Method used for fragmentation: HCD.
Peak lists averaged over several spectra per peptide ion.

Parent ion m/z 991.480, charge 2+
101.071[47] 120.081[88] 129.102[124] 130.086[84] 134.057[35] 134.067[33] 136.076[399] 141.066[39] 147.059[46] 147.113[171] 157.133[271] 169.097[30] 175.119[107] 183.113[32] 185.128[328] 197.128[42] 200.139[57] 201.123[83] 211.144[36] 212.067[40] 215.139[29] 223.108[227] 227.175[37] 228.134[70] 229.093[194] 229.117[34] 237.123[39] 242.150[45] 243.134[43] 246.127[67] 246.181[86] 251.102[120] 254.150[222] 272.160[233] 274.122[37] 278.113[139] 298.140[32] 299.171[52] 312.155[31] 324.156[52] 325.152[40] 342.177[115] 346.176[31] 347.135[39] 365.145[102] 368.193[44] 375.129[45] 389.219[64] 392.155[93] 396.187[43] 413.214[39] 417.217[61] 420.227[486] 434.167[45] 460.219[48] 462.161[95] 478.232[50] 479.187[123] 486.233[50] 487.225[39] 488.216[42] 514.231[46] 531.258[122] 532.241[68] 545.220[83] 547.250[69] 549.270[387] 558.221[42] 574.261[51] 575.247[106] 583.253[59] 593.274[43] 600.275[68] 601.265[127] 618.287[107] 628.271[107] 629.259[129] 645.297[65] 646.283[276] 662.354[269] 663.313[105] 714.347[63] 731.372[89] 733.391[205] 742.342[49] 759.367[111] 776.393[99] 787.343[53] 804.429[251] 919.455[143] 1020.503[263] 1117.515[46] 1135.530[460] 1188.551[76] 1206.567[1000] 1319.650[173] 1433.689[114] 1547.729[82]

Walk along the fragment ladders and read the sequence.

Precursor record: m/z 991.480 | charge 2+ | neutral mass 1980.945 Da.

y ladder, read from the C-terminal end, beginning with water plus a proton (19.018):
y1 147.113: +128.095 = K
y2 246.181: +99.068 = V
y? 420.227: +174.046 = tentatively A + C, or S + S, order unknown
y? 662.354: +242.127 = tentatively E + L/I, or K + N, order unknown
y? 733.391: +71.037 = A
y? 804.429: +71.038 = A
y? 919.455: +115.026 = D
y? 1020.503: +101.048 = T
y? 1135.530: +115.027 = D
y? 1206.567: +71.037 = A
y? 1319.650: +113.083 = L/I
y? 1547.729: +228.079 = tentatively M + P, or N + N, order unknown
From: last y ion; to: whole peptide (MH+); difference: 434.22 = an unassigned stretch

Beginning at a proton (1.007), read the b ions from the N-terminus:
b2 185.128: +184.121 = tentatively A + L/I, order unknown
b3 272.160: +87.032 = S
b5 549.270: +277.110 = tentatively N + Y, order unknown
b6 663.313: +114.043 = N
b7 776.393: +113.080 = L/I
b? 1433.689: +657.296 = an unassigned stretch

The complement of y 1547.729 lies 163.07 from b 272.160: Y
The complement of y 1547.729 lies 114.04 from b 549.270: N
The complement of y 662.354 lies 113.08 from b 1433.689: L/I
The complement of y 420.227 lies 129.04 from b 1433.689: E

Combined: <gap 184.121>SYNNLADTDAALE<gap 174.046>VK. These steps give only the mass of each gap. Mass does not tell L from I, so L stands for either.

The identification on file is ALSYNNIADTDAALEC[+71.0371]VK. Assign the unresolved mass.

AL weighs 184.121, for the gap of 184.121.
C[+71.0371] weighs 174.046, for the gap of 174.046.
Peptide mass: 1980.946 Da (calculated).

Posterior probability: 99%
Peak assignments: 129.10 (y1-H2O), 130.09 (y1-NH3), 136.08 (immonium Y), 147.11 (y1), 157.13 (a2), 183.11 (internal-LS-H2O), 185.13 (b2), 200.14 (internal-NI-CO), 201.12 (internal-LS), 215.14 (internal-LE-CO), 223.11 (internal-SY-CO), 228.13 (internal-NI), 229.09 (internal-NN), 243.13 (internal-LE), 246.13 (internal-C[+71.0371]V-CO), 246.18 (y2), 251.10 (internal-SY), 254.15 (b3-H2O), 272.16 (b3), 274.12 (internal-C[+71.0371]V), 278.11 (internal-YN), 299.17 (internal-NIA), 342.18 (internal-NNI), 347.14 (internal-SYN-H2O), 365.15 (internal-SYN), 392.16 (internal-YNN), 413.21 (internal-NNIA), 417.22 (b4-H2O), 420.23 (y3), 478.23 (internal-LSYN), 479.19 (internal-SYNN), 488.22 (internal-ALEC[+71.0371]), 531.26 (b5-H2O), 532.24 (b5-NH3), 549.27 (b5), 645.30 (b6-H2O), 646.28 (b6-NH3), 662.35 (y5), 663.31 (b6), 733.39 (y6), 759.37 (b7-NH3), 776.39 (b7), 804.43 (y7), 919.46 (y8), 1020.50 (y9), 1117.52 (y10-H2O), 1135.53 (y10), 1188.55 (y11-H2O), 1206.57 (y11), 1319.65 (y12), 1433.69 (b14), 1547.73 (y14)